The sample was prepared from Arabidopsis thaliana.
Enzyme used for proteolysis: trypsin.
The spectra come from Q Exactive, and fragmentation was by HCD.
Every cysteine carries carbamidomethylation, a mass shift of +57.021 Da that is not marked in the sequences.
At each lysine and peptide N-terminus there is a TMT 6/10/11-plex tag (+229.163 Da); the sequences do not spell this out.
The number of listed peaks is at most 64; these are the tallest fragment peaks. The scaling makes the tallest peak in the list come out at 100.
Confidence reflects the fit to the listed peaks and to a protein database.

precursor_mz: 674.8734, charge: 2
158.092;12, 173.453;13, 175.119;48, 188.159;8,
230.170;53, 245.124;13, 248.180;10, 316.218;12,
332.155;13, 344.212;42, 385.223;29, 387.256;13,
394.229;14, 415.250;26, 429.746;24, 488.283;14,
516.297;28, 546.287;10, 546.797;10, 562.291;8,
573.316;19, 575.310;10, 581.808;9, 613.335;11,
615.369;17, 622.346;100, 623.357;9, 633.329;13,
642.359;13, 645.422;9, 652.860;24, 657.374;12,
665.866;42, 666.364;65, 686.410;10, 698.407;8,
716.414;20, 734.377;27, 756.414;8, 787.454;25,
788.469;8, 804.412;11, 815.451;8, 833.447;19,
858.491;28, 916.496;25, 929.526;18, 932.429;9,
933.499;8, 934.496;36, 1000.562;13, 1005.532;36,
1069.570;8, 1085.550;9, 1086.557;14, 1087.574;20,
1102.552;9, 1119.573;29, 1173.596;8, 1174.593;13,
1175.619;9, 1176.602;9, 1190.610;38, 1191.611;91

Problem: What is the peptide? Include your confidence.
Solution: NATVTAAAASSR
Assignment confidence: high

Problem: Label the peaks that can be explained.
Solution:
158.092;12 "y1-NH3", 173.453;13 "?", 175.119;48 "y1", 188.159;8 "?",
230.170;53 "intact tag", 245.124;13 "y2-NH3", 248.180;10 "?", 316.218;12 "a1",
332.155;13 "y3-NH3", 344.212;42 "b1", 385.223;29 "?", 387.256;13 "a2",
394.229;14 "?", 415.250;26 "b2", 429.746;24 "?", 488.283;14 "?",
516.297;28 "b3", 546.287;10 "?", 546.797;10 "?", 562.291;8 "y6",
573.316;19 "?", 575.310;10 "?", 581.808;9 "?", 613.335;11 "?",
615.369;17 "b4", 622.346;100 "?", 623.357;9 "?", 633.329;13 "y7",
642.359;13 "?", 645.422;9 "?", 652.860;24 "?", 657.374;12 "?",
665.866;42 "prec-H2O 2+", 666.364;65 "prec-NH3 2+", 686.410;10 "?", 698.407;8 "b5-H2O",
716.414;20 "b5", 734.377;27 "y8", 756.414;8 "?", 787.454;25 "b6",
788.469;8 "?", 804.412;11 "?", 815.451;8 "?", 833.447;19 "y9",
858.491;28 "b7", 916.496;25 "?", 929.526;18 "b8", 932.429;9 "?",
933.499;8 "?", 934.496;36 "y10", 1000.562;13 "b9", 1005.532;36 "y11",
1069.570;8 "b10-H2O", 1085.550;9 "?", 1086.557;14 "?", 1087.574;20 "?",
1102.552;9 "?", 1119.573;29 "?", 1173.596;8 "?", 1174.593;13 "?",
1175.619;9 "?", 1176.602;9 "?", 1190.610;38 "?", 1191.611;91 "?"

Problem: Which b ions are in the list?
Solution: b1, b2, b3, b4, b5, b6, b7, b8 and b9.

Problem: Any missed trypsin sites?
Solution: There are none.